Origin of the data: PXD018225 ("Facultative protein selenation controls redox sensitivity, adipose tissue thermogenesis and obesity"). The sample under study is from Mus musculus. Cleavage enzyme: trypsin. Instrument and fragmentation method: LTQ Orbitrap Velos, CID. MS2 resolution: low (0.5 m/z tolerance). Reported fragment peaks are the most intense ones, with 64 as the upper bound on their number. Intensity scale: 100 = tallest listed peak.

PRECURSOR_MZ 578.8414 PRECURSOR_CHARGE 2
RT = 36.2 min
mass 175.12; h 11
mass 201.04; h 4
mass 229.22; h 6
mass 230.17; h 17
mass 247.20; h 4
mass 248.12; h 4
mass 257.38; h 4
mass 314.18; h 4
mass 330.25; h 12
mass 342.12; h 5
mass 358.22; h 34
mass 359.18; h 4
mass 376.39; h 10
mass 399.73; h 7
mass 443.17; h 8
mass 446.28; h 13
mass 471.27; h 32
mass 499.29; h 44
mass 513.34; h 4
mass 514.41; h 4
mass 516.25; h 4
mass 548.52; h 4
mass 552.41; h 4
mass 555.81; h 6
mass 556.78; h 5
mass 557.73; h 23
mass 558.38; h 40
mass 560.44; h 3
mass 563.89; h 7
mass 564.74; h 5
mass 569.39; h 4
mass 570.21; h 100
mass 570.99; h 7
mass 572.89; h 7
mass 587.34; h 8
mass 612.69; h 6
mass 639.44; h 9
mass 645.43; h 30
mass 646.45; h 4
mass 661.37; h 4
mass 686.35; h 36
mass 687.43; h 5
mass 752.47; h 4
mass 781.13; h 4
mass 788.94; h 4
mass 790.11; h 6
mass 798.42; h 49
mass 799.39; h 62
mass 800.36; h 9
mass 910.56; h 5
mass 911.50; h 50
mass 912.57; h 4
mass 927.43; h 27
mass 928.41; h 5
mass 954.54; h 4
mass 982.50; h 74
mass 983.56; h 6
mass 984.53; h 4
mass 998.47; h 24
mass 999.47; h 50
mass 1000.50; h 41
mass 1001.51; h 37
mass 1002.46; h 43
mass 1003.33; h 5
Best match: [TMT6plex]-QLVC[Nethylmaleimide]LAR
Confidence: 0.99
PTMs: a TMT 6/10/11-plex tag on the N-terminus and N-ethylmaleimide on C4; Formula: C48[13C]4H90N13[15N]O13S; Share of listed intensity explained: 39%; Measured neutral mass: 1155.668 Da
Peak labels: 175.12 -> y1; 330.25 -> a1; 342.12 -> y3-NH3; 358.22 -> b1; 359.18 -> y3; 443.17 -> a2; 471.27 -> b2; 552.41 -> b3-H2O; 587.34 -> y4; 686.35 -> y5; 687.43 -> y5+i; 798.42 -> b4; 799.39 -> y6; 800.36 -> y6+i; 911.50 -> b5; 912.57 -> b5+i; 954.54 -> a6; 982.50 -> b6; 983.56 -> b6+i